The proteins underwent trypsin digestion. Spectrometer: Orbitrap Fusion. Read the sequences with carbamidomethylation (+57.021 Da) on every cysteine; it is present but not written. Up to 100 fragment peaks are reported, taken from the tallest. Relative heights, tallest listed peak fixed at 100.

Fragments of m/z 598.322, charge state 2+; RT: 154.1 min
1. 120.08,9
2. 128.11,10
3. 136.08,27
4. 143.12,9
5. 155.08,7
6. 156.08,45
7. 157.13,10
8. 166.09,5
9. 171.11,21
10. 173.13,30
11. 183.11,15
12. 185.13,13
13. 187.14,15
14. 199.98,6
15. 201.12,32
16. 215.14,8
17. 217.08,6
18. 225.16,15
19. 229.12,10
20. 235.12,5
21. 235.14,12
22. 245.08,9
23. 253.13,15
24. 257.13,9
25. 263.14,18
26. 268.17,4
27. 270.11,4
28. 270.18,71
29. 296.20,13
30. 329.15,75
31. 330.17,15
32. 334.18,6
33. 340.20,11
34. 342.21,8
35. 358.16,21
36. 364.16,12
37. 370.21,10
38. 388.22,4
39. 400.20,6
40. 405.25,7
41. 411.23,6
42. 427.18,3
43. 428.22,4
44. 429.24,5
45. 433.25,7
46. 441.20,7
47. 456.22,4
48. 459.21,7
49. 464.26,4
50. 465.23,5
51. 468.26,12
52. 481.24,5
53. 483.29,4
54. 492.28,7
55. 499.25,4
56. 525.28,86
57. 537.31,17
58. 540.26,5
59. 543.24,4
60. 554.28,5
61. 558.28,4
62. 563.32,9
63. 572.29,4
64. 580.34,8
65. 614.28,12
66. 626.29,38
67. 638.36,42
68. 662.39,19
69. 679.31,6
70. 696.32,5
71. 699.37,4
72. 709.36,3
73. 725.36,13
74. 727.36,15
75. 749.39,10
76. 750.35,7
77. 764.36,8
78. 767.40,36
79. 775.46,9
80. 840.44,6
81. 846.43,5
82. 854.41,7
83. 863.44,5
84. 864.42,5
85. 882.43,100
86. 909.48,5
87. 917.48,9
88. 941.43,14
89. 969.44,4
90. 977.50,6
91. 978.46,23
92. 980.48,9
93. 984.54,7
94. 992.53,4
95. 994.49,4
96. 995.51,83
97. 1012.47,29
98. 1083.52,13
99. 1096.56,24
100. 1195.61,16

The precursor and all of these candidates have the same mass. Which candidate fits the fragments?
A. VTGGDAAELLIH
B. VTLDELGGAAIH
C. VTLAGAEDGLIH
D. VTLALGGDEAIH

Chosen: B (VTLDELGGAAIH). Matches among the b and y ions: 4 for A, 14 for B, 6 for C and 6 for D.

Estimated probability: 99%
What each peak is:
- 143.12: internal LG-CO
- 156.08: y1
- 157.13: internal AI-CO
- 171.11: internal LG
- 173.13: a2
- 183.11: b2-H2O
- 185.13: internal AI
- 187.14: internal TL-CO
- 201.12: b2
- 215.14: internal TL
- 217.08: internal DE-CO
- 229.12: internal LD
- 245.08: internal DE
- 257.13: internal GGAA
- 263.14: y6++
- 296.20: b3-H2O
- 330.17: internal TLD
- 340.20: y3
- 358.16: internal LDE
- 411.23: y4
- 429.24: b4
- 459.21: internal TLDE
- 468.26: y5
- 525.28: y6
- 540.26: b5-H2O
- 558.28: b5
- 638.36: y7
- 749.39: y8-H2O
- 767.40: y8
- 864.42: y9-H2O
- 882.43: y9
- 977.50: y10-H2O
- 995.51: y10
- 1096.56: y11